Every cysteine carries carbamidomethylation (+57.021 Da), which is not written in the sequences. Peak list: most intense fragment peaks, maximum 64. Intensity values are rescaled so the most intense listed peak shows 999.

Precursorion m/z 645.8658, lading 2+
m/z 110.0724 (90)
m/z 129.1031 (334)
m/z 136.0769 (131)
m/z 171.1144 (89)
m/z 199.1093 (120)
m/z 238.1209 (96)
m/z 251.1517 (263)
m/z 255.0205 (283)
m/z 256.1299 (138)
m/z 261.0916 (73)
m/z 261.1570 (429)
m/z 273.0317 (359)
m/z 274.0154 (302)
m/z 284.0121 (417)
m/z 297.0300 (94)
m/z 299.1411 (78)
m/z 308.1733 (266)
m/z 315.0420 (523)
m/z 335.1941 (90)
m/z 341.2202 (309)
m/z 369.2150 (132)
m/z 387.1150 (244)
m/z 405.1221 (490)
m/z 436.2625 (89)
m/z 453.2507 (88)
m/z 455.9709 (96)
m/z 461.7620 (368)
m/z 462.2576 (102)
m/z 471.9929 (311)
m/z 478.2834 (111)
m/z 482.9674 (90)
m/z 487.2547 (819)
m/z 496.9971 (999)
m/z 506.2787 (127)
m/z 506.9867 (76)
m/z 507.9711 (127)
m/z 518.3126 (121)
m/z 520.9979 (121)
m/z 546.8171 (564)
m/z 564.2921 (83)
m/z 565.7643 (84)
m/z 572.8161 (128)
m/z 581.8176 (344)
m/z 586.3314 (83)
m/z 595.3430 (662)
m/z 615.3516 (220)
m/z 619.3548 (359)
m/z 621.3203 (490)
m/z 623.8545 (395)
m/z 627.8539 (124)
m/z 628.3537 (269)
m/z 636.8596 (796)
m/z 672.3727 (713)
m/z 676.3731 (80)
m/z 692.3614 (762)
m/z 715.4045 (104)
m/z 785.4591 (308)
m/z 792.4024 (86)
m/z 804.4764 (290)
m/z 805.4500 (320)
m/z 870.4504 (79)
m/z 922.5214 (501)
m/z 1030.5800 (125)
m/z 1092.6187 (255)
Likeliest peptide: TPGLHIGKPENK
Conf.: confident
Also possible: none
PTMs: none | Formula: C57H95N17O17 | Precursor mass error: +6.1 ppm | Bonds covered: 10 of 11 | Protein match: Short/branched chain specific acyl-CoA dehydrogenase, mitochondrial (ACADSB, P45954) | Protein's organism: Homo sapiens | Stretches of unproven order: P9-E10
Peak annotations: 110.0724 imm(H) | 129.1031 y1-18 | 171.1144 a2 | 199.1093 b2 | 238.1209 b3-18 | 251.1517 int LH | 256.1299 b3 | 261.1570 y2 | 308.1733 int GLH | 341.2202 a4 | 369.2150 b4 | 453.2507 y8-17^2 | 461.7620 y8^2 | 478.2834 a5 | 487.2547 y4 | 506.2787 b5 | 518.3126 y9^2 | 546.8171 y10^2 | 564.2921 b11-17^2 | 572.8161 b11^2 | 586.3314 y11-18^2 | 595.3430 y11^2 | 615.3516 y5 | 619.3548 b6 | 636.8596 precursor-18^2 | 672.3727 y6 | 676.3731 b7 | 785.4591 y7 | 804.4764 b8 | 922.5214 y8 | 1030.5800 b10 | 1092.6187 y10

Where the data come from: This one is from Homo sapiens. The peptide ions were fragmented by HCD.